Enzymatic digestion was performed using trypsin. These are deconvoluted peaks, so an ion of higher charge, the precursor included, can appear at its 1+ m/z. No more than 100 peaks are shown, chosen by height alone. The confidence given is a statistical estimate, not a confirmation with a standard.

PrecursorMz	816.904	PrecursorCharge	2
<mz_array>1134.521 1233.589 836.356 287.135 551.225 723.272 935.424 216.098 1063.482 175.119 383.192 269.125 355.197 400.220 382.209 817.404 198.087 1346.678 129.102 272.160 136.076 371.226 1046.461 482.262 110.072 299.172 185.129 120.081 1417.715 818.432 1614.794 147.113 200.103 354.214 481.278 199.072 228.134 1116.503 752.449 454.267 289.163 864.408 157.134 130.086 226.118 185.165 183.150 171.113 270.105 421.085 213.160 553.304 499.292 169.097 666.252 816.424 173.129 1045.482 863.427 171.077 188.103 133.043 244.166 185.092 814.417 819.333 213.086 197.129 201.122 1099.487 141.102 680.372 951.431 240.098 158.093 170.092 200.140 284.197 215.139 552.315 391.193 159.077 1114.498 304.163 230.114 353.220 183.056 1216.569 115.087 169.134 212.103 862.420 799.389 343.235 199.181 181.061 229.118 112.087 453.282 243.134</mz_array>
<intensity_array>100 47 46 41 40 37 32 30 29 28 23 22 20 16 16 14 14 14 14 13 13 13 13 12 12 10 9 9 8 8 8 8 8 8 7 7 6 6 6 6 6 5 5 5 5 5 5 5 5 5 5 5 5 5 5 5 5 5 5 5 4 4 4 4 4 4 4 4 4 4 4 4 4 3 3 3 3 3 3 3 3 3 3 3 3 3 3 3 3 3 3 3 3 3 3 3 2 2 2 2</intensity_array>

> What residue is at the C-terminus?
Arginine, symbol R.

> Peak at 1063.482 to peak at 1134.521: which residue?
Taking the difference yields 71.039, in agreement with alanine (A), residue mass 71.037.

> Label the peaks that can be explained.
175.119  y_1
304.163  y_2
391.193  y_3
551.225  y_4
666.252  y_5
723.272  y_6
836.356  y_7
935.424  y_8
1063.482  y_9
1134.521  y_10
1233.589  y_11
1346.678  y_12
1417.715  y_13
216.098  b_2
287.135  b_3
400.220  b_4
499.292  b_5
158.093  y_1-NH3
819.333  y_7-NH3
1045.482  y_9-H2O
1046.461  y_9-NH3
1116.503  y_10-H2O
1216.569  y_11-NH3
198.087  b_2-H2O
199.072  b_2-NH3
269.125  b_3-H2O
270.105  b_3-NH3
382.209  b_4-H2O
383.192  b_4-NH3
481.278  b_5-H2O
482.262  b_5-NH3
552.315  b_6-H2O
553.304  b_6-NH3
680.372  b_7-H2O
188.103  a_2
157.134  int(AL-CO)
159.077  int(SA)
171.113  int(VA)
185.129  int(AL)
185.165  int(LV-CO)
200.103  int(AQ)
200.140  int(QV-CO)
213.160  int(LV)
228.134  int(QV)
272.160  int(SAL)
284.197  int(ALV)
299.172  int(VAQ)
371.226  int(SALV)
112.087  imm R-NH3
133.043  imm C(cam)

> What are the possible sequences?
QSALVAQVLGDC[Carbamidomethyl]SER [very strong, 99%]

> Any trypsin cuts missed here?
None present.

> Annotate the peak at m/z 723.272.
The identity of the m/z 723.272 peak is y_6: the last 6 residues (GDCSER), charge 1+.